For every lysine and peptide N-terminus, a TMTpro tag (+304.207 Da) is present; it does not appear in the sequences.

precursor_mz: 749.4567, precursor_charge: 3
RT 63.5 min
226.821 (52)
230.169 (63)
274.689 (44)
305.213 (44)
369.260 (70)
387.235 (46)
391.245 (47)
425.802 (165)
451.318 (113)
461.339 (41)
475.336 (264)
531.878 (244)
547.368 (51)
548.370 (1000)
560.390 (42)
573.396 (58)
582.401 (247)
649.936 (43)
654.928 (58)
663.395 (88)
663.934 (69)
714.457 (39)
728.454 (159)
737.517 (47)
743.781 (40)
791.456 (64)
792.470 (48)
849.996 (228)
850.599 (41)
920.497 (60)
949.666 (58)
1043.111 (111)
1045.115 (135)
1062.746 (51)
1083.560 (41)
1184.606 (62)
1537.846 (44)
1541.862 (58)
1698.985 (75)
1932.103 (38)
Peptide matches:
1. KIVLTYEQDPK (99%)
Modifications: only the fixed ones
Chemical formula: C85[13C]21H175N17[15N]6O28
Matched intensity: 80%
Bond coverage: 10 of 10
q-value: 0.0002
Organism: Bdellovibrio bacteriovorus
Neutral mass: 2245.348 Da
Explained peaks: 274.689 [y2++], 305.213 [whole tag], 369.260 [b1++], 425.802 [b2++], 451.318 [y1], 475.336 [b3++], 531.878 [b4++], 548.370 [y2], 573.396 [b5-H2O++], 582.401 [b5++], 654.928 [b6-H2O++], 663.395 [y3], 663.934 [b6++], 728.454 [b7++], 737.517 [b1], 743.781 [parent-NH3+++], 791.456 [y4], 849.996 [b9++], 850.599 [b2], 920.497 [y5], 949.666 [b3], 1062.746 [b4], 1083.560 [y6], 1184.606 [y7], 1698.985 [b9]

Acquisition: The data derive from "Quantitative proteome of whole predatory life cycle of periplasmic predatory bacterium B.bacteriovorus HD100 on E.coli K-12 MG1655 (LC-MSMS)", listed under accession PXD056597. Material from Bdellovibrio bacteriovorus HD100 was analysed. The sample: strain: HD100 and K-12 MG1655; material: cell pellet; genotype: wild type; medium: Ca/HEPES buffer. Proteolysis: trypsin. The measurements were made on Orbitrap Fusion Lumos.